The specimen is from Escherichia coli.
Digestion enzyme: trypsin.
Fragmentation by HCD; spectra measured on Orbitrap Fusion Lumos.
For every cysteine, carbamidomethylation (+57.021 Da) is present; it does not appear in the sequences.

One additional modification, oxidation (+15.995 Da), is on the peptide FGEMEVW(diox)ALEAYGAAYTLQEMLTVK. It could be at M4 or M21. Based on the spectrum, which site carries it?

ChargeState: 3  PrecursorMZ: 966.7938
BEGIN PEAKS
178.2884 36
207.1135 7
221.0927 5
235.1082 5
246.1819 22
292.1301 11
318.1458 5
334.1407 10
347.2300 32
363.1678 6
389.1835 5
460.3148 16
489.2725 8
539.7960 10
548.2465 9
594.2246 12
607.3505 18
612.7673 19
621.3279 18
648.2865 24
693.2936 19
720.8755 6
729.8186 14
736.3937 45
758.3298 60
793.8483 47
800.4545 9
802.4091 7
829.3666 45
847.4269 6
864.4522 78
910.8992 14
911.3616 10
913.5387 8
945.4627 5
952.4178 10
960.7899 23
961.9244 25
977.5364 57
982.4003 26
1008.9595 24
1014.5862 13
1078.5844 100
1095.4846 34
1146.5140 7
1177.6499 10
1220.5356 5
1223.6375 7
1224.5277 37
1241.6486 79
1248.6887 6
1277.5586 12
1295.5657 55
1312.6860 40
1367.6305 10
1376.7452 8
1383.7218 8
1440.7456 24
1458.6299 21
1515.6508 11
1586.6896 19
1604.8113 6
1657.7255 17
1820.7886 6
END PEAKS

M21 is the site: FGEMEVW(diox)ALEAYGAAYTLQEM(ox)LTVK. Agreement with y7 at 864.4522, y9 at 1078.5844 and y10 at 1241.6486 is found for M21 but not for M4.

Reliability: highly likely, 90%
Peak identities: 207.1135 = AY-CO internal, 221.0927 = YG internal, 235.1082 = AY internal, 246.1819 = y2, 292.1301 = AYG internal, 318.1458 = VW(diox) internal, 334.1407 = b3, 347.2300 = y3, 363.1678 = AYGA internal, 389.1835 = VW(diox)A internal, 460.3148 = y4, 489.2725 = y8++, 539.7960 = y9++, 594.2246 = b5, 607.3505 = y5, 621.3279 = y10++, 693.2936 = b6, 720.8755 = y13++, 736.3937 = y6, 800.4545 = y7-CH4SO, 802.4091 = y14++, 847.4269 = y7-NH3, 864.4522 = y7, 911.3616 = b7, 913.5387 = y8-CH4SO, 945.4627 = p-CH4SO+++, 960.7899 = p-H2O+++, 977.5364 = y8, 982.4003 = b8, 1014.5862 = y9-CH4SO, 1078.5844 = y9, 1095.4846 = b9, 1177.6499 = y10-CH4SO, 1223.6375 = y10-H2O, 1224.5277 = b10, 1241.6486 = y10, 1248.6887 = y11-CH4SO, 1277.5586 = b11-H2O, 1295.5657 = b11, 1312.6860 = y11, 1367.6305 = y24-NH3++, 1376.7452 = y13-CH4SO, 1383.7218 = y12, 1440.7456 = y13, 1458.6299 = b12, 1515.6508 = b13, 1586.6896 = b14, 1657.7255 = b15, 1820.7886 = b16